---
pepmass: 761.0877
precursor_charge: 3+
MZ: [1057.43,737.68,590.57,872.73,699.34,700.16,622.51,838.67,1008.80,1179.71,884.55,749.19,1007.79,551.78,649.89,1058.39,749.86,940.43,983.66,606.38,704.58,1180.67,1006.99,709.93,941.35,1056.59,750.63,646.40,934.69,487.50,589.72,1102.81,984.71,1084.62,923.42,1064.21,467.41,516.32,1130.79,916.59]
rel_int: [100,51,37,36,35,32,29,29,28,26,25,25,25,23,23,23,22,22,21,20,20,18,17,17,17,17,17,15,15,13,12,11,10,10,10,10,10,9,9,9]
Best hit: APPK[Label:13C(6)15N(2)]K[Label:13C(6)15N(2)]PDSK[Label:13C(6)15N(2)]EPVVYDTHVNK[Label:13C(6)15N(2)]
Posterior probability: 0.99
Matched intensity: 59%; Bond coverage: 10 of 19; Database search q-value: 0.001; Taxon: Mus musculus; Precursor neutral mass: 2280.241 Da; Order not fixed by the main ion series: P6-E10, P11-V12, Y14-D15, T16-V18
Assigned peaks:
- y_5, 606.38
- y_7, 884.55
- y_8, 983.66
- y_10, 1179.71
- y_10^2+, 590.57
- y_15^2+, 872.73
- y_17^2+, 1008.80
- y_18^2+, 1057.43
- y_19^3+, 737.68
- b_10, 1102.81
- b_10^2+, 551.78
- b_12^2+, 649.89
- b_15^2+, 838.67
- b_18^2+, 1006.99
- b_19^2+, 1064.21
- b_9^2+ or y_4-H2O, 487.50
- b_13^2+ or y_18-H2O^3+, 699.34
- y_8 13C, 984.71
- y_10 13C, 1180.67

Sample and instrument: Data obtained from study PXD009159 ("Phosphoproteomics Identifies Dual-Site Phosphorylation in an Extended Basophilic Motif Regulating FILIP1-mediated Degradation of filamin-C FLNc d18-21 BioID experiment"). Taxon: Mus musculus. Triple SILAC C2 myotubes with electrical pulse stimulation for 4 h, 50 µM biotin for 24 h, lysates mixed 1:1:1, streptavidin bead capture, on-bead trypsin digestion, nano-RPLC C18 on LTQ Orbitrap Elite with CID. Digested with trypsin. The instrument in this experiment was LTQ Orbitrap Elite. Low-resolution MS/MS; allow 0.5 m/z on fragment masses.